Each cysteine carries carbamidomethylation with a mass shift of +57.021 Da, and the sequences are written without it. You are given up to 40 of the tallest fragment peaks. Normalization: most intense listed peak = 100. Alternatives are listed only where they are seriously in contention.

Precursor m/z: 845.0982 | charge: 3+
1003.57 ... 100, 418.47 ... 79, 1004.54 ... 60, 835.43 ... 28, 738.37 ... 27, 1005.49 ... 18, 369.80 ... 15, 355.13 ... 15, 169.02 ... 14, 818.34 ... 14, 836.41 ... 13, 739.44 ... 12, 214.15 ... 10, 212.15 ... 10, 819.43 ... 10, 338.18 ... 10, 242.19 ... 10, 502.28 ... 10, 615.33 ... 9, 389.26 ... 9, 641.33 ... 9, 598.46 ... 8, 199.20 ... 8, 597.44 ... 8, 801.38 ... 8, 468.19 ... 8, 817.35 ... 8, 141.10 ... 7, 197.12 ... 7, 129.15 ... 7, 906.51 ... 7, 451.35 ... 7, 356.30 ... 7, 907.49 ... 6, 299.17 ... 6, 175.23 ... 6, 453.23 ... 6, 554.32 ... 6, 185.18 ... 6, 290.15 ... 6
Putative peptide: QLLLFPNSTASDSGVPAPPSFTMR, probability 0.90
Mods: none
Molecular formula: C113H177N29O35S
Precursor error: +1.8 ppm
Matched intensity: 78%
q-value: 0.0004
Protein match: RAF proto-oncogene serine/threonine-protein kinase (Raf1, P11345)
Protein positions: 192-215
Species: Rattus norvegicus
Measured neutral mass: 2532.273 Da
Order not shown by the fragments: Q1-L2, F5-V15, F21-M23
Assigned peaks: 1003.57: y9, 418.47: y7++, 1004.54: y9 isotope, 835.43: y7, 738.37: y6, 369.80: y6++, 355.13: b3, 818.34: y7-NH3, 836.41: y7 isotope, 739.44: y6 isotope, 214.15: a2, 338.18: b3-NH3, 242.19: b2, 502.28: y9++, 389.26: y3-H2O, 641.33: y5, 598.46: b5-NH3, 597.44: b5-H2O, 468.19: b4, 817.35: y7-H2O, 906.51: y8, 451.35: b4-NH3, 175.23: y1, 554.32: y4

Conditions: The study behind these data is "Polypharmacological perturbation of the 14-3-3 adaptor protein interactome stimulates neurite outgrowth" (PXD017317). Derived from Rattus norvegicus. Digest: trypsin. Note that the instrument was Orbitrap Fusion. MS2 resolution: low (0.5 m/z tolerance).